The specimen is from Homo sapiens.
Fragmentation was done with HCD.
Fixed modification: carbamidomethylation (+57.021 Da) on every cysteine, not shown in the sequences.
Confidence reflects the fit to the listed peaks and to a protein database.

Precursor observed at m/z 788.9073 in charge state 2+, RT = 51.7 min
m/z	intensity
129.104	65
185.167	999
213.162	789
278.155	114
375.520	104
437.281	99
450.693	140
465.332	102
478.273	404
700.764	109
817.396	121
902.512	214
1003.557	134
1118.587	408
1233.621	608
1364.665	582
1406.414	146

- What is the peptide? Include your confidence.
  VLMDDTDPLVTVMK
Conf.: high

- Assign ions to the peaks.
  a2 185.167 | b2 213.162 | y11 1233.621 | y12 1364.665 | y10 1118.587 | y4 478.273 | y8 902.512 | y9 1003.557 | y2 278.155 | y1-18 129.104

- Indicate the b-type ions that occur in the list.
  b2.

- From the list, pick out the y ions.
  y2, y4, y8, y9, y10, y11 and y12.